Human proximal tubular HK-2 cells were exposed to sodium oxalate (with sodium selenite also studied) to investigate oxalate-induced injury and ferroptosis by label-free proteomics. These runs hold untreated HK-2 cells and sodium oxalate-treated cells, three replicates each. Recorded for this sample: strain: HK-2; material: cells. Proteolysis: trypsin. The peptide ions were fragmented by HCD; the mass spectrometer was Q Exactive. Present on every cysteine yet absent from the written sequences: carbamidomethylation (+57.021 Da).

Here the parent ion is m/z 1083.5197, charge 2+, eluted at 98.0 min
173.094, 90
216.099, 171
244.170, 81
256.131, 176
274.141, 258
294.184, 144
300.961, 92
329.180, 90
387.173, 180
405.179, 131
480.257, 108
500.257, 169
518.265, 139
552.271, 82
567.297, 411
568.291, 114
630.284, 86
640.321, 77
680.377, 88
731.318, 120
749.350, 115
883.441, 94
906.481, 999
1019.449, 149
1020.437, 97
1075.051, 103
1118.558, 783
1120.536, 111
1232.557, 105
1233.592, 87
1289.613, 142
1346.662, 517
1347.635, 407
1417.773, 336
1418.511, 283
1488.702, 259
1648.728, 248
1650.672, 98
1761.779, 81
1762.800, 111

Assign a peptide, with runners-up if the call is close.
1. TATMLCAAGGNPDPEISWFK [99%]

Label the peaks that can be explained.
173.094 → b2
256.131 → b3-H2O
274.141 → b3
294.184 → y2
387.173 → b4-H2O
405.179 → b4
480.257 → y3
500.257 → b5-H2O
518.265 → b5
552.271 → internal PDPEI
567.297 → y4
680.377 → y5
731.318 → b7-H2O
906.481 → y7
1118.558 → y9
1289.613 → y11
1346.662 → y12
1488.702 → y14
1648.728 → y15

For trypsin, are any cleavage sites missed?
None.